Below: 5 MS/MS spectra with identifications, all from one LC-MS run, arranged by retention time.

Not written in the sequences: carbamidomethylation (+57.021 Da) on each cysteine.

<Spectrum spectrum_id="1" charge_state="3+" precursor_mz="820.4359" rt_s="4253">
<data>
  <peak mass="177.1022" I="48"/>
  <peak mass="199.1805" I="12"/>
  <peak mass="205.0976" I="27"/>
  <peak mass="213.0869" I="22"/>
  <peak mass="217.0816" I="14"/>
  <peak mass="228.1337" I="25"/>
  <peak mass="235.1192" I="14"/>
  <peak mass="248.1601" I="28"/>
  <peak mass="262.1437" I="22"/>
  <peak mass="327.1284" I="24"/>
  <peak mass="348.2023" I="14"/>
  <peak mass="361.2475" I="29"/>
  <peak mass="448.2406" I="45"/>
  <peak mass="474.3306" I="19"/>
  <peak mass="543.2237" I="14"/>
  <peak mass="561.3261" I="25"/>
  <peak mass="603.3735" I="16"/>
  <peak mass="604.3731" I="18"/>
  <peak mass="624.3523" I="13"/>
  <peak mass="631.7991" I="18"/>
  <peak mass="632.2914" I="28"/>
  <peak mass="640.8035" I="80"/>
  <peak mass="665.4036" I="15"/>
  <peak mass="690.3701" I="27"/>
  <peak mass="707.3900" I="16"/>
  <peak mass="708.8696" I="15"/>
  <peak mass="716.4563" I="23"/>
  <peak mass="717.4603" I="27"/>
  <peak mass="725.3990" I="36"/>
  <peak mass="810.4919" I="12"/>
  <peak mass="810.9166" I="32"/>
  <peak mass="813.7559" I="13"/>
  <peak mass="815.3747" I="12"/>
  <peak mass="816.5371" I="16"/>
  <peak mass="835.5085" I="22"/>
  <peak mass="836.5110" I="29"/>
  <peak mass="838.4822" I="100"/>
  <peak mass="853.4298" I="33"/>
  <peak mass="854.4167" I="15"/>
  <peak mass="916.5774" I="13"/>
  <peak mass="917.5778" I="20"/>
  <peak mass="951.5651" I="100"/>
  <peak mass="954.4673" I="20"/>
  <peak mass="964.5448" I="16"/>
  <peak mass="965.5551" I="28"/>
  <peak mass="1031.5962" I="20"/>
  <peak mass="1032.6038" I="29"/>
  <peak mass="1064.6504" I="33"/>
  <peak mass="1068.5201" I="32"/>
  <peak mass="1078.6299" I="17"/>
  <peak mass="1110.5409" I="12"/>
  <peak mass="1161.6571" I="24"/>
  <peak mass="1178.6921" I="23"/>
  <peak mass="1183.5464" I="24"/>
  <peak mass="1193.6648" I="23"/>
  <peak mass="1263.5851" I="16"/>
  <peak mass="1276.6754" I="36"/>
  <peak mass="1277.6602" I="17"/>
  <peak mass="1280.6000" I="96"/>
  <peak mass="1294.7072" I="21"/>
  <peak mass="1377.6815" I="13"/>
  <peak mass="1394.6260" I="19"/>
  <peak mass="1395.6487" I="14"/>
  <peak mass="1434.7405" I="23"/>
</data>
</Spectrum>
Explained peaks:
448.2406 y4
561.3261 y5
690.3701 y6
853.4298 y7
1068.5201 y9
1183.5464 y10
1280.6000 y11
640.8035 y11++
810.9166 y14++
348.2023 b3
624.3523 b5
725.3990 b6
838.4822 b7
951.5651 b8
1064.6504 b9
1178.6921 b10
631.7991 y11-H2O++
632.2914 y11-NH3++
707.3900 b6-H2O
1161.6571 b10-NH3
810.4919 a7
213.0869 internal PD
228.1337 internal LN
235.1192 internal PH
327.1284 internal NPD
Matches: {"LPHLYTLILNPDNTYEISVDK at M+1": 0.99}
PTMs: none | Formula: C113H176N26O35 | Observed mass: 2458.286 Da (M+1 peak) | Order not shown by the fragments: L1-H3, L4-Y5, N13-T14, S18-K21

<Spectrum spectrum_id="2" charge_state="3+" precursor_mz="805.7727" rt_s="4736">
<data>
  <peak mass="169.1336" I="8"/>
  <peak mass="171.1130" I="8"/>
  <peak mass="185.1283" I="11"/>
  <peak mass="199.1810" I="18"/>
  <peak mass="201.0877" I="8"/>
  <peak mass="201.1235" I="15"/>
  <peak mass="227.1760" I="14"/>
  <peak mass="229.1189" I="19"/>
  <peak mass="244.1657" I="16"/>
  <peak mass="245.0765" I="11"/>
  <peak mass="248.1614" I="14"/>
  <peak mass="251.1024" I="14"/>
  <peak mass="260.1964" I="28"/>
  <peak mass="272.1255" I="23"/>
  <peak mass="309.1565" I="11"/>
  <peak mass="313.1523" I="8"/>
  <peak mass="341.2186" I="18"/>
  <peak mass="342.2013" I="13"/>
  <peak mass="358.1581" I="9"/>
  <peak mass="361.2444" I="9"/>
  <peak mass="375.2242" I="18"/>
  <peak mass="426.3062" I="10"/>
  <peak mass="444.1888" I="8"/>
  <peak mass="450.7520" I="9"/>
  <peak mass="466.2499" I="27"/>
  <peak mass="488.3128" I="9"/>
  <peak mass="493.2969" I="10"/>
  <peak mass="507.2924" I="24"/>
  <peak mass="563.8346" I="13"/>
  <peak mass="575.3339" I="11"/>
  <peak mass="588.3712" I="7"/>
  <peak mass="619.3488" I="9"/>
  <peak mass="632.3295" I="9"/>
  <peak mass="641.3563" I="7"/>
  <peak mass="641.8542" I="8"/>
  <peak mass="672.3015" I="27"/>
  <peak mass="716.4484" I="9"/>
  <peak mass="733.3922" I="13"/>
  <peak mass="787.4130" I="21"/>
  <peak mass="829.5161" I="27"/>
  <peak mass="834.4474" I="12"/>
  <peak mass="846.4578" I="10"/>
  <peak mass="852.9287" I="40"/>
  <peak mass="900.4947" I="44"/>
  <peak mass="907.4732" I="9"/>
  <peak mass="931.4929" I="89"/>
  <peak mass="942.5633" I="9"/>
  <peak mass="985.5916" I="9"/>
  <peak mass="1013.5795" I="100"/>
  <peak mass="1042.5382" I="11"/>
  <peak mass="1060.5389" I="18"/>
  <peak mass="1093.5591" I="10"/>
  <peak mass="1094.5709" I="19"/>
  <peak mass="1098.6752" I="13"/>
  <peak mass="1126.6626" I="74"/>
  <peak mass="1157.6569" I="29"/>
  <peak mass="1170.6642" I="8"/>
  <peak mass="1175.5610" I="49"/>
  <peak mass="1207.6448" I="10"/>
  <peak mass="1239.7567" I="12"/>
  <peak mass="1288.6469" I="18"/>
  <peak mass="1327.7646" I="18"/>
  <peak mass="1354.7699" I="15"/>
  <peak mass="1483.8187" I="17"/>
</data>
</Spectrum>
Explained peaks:
260.1964 y2
375.2242 y3
488.3128 y4
619.3488 y5
733.3922 y6
834.4474 y7
931.4929 y8
466.2499 y8++
1060.5389 y9
1175.5610 y10
1288.6469 y11
185.1283 b2
575.3339 b5
787.4130 b7
900.4947 b8
450.7520 b8++
1013.5795 b9
507.2924 b9++
1126.6626 b10
563.8346 b10++
1239.7567 b11
1354.7699 b12
1483.8187 b13
1098.6752 a10
199.1810 internal LL-CO
201.1235 internal DL-CO
227.1760 internal LL
229.1189 internal DL
245.0765 internal DE
313.1523 internal PTN
342.2013 internal DLL
444.1888 internal PTNM
672.3015 internal PTNMLD
Matches: {"ALFSRPDLLLLDEPTNMLDIK at M+1": 0.99}
PTMs: none | Formula: C109H180N26O33S | Observed mass: 2414.296 Da (M+1 peak) | Order not shown by the fragments: A1-L2, F3-R5, P6-D7, I20-K21

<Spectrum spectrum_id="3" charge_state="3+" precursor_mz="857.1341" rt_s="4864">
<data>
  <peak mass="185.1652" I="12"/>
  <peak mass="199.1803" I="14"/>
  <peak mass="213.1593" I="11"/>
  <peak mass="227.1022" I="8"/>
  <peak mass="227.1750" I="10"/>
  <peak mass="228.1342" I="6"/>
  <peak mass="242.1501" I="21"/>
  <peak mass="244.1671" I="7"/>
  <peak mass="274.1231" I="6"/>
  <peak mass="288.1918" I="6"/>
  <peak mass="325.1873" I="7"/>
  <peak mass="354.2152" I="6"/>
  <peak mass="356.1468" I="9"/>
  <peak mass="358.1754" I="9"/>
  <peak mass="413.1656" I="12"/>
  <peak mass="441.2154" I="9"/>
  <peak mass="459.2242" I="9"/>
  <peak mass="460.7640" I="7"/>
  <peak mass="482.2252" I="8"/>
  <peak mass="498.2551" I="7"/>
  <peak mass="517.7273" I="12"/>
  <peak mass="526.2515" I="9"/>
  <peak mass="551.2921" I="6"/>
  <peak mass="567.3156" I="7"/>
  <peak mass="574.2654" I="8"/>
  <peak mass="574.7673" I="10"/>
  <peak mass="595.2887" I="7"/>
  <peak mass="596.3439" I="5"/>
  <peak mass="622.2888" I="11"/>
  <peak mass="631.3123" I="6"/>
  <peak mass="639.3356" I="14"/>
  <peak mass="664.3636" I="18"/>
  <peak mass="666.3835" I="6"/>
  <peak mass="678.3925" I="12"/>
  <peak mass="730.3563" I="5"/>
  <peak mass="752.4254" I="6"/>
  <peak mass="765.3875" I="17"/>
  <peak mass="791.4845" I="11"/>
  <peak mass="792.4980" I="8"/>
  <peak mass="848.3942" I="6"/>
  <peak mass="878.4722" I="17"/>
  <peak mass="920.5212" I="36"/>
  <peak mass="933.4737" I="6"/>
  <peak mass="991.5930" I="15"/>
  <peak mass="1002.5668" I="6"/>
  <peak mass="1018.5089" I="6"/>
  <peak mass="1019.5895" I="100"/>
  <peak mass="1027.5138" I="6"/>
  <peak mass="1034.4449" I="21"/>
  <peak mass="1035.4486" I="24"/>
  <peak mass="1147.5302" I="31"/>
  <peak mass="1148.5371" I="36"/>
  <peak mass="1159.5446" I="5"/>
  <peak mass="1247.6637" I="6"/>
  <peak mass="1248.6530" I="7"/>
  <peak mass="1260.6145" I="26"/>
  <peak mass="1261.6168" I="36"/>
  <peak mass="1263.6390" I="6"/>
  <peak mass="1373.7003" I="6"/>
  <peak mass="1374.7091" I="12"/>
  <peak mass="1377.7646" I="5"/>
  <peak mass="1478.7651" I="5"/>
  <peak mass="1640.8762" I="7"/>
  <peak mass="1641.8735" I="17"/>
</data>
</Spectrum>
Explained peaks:
288.1918 y3
354.2152 b4
678.3925 b7
791.4845 b8
920.5212 b9
460.7640 b9++
1019.5895 b10
1640.8762 b15
1002.5668 b10-NH3
1018.5089 b19-NH3++
991.5930 a10
325.1873 internal PLN
356.1468 internal PEE
358.1754 internal PPY
413.1656 internal PEEG
459.2242 internal PPYT
526.2515 internal PEEGL
567.3156 internal PLNLE
622.2888 internal PPYTY
639.3356 internal PEEGLL
666.3835 internal PLNLEV
1641.8735 b15 13C
Matches: {"KGPAPLNLEVPPYTYPEEGLLIVG at M+3": 0.90}
PTMs: none | Formula: C121H188N26O35 | Observed mass: 2568.380 Da (M+3 peak) | Order not shown by the fragments: K1-A4, P5-N7, P11-Y15, P16-L21, I22-G24

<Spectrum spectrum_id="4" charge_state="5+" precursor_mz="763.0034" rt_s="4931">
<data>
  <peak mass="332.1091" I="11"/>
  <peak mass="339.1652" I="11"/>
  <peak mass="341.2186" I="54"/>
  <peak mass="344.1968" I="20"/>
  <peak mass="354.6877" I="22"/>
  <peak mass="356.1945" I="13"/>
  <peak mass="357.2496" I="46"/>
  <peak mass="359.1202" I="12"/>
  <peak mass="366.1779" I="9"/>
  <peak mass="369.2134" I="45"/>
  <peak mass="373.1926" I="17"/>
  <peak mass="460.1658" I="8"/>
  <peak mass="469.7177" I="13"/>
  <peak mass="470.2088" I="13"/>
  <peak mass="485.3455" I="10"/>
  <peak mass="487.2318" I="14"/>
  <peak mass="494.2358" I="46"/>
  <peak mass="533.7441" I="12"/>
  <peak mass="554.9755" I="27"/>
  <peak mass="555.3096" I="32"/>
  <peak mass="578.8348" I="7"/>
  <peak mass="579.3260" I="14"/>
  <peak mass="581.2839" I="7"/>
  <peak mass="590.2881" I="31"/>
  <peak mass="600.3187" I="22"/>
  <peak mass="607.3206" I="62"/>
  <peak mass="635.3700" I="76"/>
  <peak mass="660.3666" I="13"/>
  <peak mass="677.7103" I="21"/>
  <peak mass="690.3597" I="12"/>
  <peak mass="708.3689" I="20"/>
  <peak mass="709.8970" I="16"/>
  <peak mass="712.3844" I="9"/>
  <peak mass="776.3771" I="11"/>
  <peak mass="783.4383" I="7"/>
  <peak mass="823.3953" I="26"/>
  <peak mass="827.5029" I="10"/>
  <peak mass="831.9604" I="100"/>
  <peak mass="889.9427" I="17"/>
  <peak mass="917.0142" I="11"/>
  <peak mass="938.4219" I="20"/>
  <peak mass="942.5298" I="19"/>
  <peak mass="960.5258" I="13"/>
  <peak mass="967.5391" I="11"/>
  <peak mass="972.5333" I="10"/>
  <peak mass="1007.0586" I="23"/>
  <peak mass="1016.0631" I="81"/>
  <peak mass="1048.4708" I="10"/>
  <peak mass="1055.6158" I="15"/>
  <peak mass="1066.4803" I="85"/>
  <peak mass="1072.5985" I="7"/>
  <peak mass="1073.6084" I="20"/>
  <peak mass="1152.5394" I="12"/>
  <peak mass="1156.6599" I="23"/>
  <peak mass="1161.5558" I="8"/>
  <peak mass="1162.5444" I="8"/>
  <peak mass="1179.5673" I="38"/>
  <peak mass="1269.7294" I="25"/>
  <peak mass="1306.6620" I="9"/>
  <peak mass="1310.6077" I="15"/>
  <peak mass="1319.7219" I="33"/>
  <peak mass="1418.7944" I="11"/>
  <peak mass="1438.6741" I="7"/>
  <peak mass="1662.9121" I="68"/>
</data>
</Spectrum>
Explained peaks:
357.2496 y3
485.3455 y4
827.5029 y7
942.5298 y8
1055.6158 y9
1156.6599 y10
578.8348 y10++
1319.7219 y11
660.3666 y11++
1418.7944 y12
709.8970 y12++
783.4383 y13++
1662.9121 y14
831.9604 y14++
554.9755 y14+++
917.0142 y16++
967.5391 y17++
1016.0631 y18++
677.7103 y18+++
1072.5985 y19++
366.1779 b3
494.2358 b4
607.3206 b5
708.3689 b6
354.6877 b6++
823.3953 b7
938.4219 b8
469.7177 b8++
1066.4803 b9
533.7441 b9++
1179.5673 b10
590.2881 b10++
1310.6077 b11
1438.6741 b12
776.3771 b13++
889.9427 b15++
1007.0586 y18-H2O++
690.3597 b6-H2O
1048.4708 b9-H2O
1161.5558 b10-H2O
1162.5444 b10-NH3
581.2839 b10-H2O++
579.3260 a5
332.1091 internal TDD
341.2186 internal LNL
344.1968 internal PFV
356.1945 internal QLN
359.1202 internal DDQ
369.2134 internal LPTG
373.1926 internal QIM
460.1658 internal TDDQ
487.2318 internal MQLN
555.3096 y14+++ 13C
Matches: {"HLDQLTDDQIMQLNLPTGIPFVYTLDDNLKPIK at M+2": 0.98}
PTMs: none | Formula: C172H274N42O53S | Observed mass: 3809.981 Da (M+2 peak) | Order not shown by the fragments: H1-D3, G18-I19, D27-L29, P31-K33

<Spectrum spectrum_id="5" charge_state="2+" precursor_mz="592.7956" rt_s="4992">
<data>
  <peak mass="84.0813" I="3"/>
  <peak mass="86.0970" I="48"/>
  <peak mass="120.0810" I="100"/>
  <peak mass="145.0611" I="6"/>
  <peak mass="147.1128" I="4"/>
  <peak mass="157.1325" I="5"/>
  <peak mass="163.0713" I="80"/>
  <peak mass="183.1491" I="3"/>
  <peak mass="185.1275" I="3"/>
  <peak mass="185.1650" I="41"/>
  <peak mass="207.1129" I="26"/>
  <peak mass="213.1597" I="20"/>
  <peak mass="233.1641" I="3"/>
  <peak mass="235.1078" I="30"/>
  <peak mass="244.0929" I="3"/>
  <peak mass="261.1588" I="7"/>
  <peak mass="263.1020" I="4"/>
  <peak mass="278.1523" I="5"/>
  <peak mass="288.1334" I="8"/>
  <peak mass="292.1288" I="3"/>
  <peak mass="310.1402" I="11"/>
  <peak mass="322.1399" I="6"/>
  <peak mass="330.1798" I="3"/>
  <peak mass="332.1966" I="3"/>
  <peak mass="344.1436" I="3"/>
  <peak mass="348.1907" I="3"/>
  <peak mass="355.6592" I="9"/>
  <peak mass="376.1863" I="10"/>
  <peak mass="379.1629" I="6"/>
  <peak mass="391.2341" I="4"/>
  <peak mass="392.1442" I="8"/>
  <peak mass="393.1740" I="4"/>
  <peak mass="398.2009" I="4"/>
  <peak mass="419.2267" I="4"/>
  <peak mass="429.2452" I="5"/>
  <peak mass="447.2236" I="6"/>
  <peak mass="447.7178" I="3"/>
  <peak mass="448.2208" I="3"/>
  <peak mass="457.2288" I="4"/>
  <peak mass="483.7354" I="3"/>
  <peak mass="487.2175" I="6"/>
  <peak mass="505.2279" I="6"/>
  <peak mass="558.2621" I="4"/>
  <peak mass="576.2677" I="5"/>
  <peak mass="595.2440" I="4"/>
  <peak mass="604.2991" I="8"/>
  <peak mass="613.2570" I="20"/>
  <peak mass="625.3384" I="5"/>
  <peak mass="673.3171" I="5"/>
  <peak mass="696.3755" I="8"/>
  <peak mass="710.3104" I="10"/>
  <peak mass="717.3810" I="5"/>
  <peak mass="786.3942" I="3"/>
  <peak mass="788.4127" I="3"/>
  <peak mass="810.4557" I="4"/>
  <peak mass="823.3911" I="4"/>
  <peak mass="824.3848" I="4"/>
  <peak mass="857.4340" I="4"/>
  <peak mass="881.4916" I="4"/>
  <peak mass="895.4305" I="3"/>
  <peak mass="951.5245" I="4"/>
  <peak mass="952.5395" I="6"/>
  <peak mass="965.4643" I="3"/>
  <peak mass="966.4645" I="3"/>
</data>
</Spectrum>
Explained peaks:
163.0713 y2
310.1402 y3
213.1597 b2
457.2288 b4
604.2991 b5
717.3810 b6
788.4127 b7
145.0611 y2-H2O
292.1288 y3-H2O
379.1629 y4-H2O
857.4340 b8-H2O
185.1650 a2
157.1325 internal LA-CO
185.1275 internal LA
207.1129 internal SF-CO
233.1641 internal FL-CO
235.1078 internal SF
261.1588 internal FL
263.1020 internal DF
322.1399 internal SFS
332.1966 internal FLA
344.1436 internal VQ[Deamidated]D
376.1863 internal DFL
392.1442 internal Q[Deamidated]DF
393.1740 internal ASFS
419.2267 internal FLAS
447.2236 internal DFLA
505.2279 internal Q[Deamidated]DFL
86.0970 immonium L/I
120.0810 immonium F
Matches: {"LVQ[Deamidated]DFLASFSG": 0.98}
PTMs: deamidation on Q3 | Formula: C55H81N11O18 | Observed mass: 1183.577 Da | Order not shown by the fragments: L1-V2, Q3-D4, S10-G11

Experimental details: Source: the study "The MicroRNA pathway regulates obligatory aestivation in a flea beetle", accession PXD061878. The sample was obtained from Psylliodes chrysocephalus. Conditions of this sample: material: whole body, adult females (pool of 4). Cleavage enzyme: trypsin. The peptide ions were fragmented by HCD; the mass spectrometer was Q Exactive.